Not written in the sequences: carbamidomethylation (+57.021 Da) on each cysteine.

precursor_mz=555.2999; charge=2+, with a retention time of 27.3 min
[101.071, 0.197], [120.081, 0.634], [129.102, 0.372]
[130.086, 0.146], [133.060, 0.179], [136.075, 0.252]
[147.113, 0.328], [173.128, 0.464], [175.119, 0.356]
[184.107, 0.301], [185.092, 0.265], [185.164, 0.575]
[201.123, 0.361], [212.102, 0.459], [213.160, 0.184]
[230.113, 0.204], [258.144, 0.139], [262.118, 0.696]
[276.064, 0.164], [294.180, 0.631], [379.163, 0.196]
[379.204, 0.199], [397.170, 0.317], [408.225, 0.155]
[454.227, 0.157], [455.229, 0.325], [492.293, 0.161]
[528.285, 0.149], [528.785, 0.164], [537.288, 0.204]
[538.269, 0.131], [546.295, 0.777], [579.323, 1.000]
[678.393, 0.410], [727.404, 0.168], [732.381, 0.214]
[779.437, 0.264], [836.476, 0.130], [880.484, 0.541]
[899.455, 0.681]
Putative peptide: QTTTVSLGFR (confidence 99%)
Modifications: none | Calculated monoisotopic mass: 1108.5877 Da | Mass error: -2.2 ppm | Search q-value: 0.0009 | Neutral mass: 1108.585 Da | Order not shown by the fragments: Q1-T2, G8-F9
Fragment matches: 101.071 a1, 120.081 immonium F, 175.119 y1, 212.102 b2-H2O, 230.113 b2, 258.144 internal SLG, 379.204 y3, 492.293 y4, 546.295 precursor-H2O++, 579.323 y5, 678.393 y6, 779.437 y7, 880.484 y8

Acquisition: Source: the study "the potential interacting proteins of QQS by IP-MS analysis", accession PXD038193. Sample organism: Arabidopsis thaliana. Anthers at flower stages 12-15 were collected; proteins were immunoprecipitated via the FLAG or GFP tag and analysed by LC-MS/MS on an LTQ instrument. Conditions of this sample: material: anthers; time: flower stage 12-15; genotype: QQS overexpression (35S:QQS-Flag); extract: anti-FLAG immunoprecipitation. The digestion used trypsin. The peptide ions were fragmented by HCD; the mass spectrometer was LTQ.